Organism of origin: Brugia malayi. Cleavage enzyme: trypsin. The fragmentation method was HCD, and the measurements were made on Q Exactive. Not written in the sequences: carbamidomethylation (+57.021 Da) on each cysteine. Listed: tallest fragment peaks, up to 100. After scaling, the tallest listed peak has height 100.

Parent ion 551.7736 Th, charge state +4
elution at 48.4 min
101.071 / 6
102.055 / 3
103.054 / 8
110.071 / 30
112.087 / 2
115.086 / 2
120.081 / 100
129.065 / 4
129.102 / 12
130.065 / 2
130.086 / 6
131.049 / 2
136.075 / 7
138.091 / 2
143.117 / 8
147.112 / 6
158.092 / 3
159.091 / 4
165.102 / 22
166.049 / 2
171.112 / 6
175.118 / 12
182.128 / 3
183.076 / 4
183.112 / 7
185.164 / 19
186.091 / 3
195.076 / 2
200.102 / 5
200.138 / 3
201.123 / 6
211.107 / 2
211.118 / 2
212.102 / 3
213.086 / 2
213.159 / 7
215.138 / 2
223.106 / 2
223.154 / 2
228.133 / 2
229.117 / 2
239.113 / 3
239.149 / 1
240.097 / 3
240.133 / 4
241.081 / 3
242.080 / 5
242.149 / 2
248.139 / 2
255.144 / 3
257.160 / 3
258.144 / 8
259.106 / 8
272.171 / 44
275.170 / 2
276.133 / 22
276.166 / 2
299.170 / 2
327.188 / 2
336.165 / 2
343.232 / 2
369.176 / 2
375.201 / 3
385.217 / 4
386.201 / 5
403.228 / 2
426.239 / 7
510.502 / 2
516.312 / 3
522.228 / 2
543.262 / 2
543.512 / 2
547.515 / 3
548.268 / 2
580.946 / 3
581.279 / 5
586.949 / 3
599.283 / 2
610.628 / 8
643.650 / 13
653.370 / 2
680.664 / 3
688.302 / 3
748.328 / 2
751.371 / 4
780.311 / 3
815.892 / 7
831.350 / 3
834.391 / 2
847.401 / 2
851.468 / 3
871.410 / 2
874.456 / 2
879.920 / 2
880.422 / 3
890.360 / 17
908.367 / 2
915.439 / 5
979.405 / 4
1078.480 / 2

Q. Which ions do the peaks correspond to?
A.
147.112 y1 +K
275.170 y2 +Q
138.091 y2^2
403.228 y3 +Q
516.312 y4 +I
653.370 y5 +H
327.188 y5^2
851.468 y7 +PT
426.239 y7^2
751.371 y12^2
815.892 y13^2 +E
879.920 y14^2 +Q
586.949 y14^3
915.439 y15^2 +A
610.628 y15^3
643.650 y16^3 +V
276.133 b2 +FQ
375.201 b3 +V
129.102 y1-H2O
130.086 y1-NH3
257.160 y2-H2O
258.144 y2-NH3
385.217 y3-H2O
386.201 y3-NH3
871.410 y14-NH3^2
259.106 b2-NH3
248.139 a2
547.515 prec-NH3^4
143.117 internal VA-CO
171.112 internal VA
200.102 internal AQ
200.138 internal QV-CO
211.118 internal TH-CO
213.086 internal DP
228.133 internal QV
239.113 internal TH
242.149 internal IQ
299.170 internal QVA
336.165 internal PTH
522.228 internal SYRD
101.071 immonium Q
102.055 immonium E
110.071 immonium H
112.087 immonium R-NH3
120.081 immonium F
136.075 immonium Y
880.422 y14^2 M+1

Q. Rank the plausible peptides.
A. FQVAQEESYRDPTHIQQK
Estimated confidence: 0.99
Also possible: none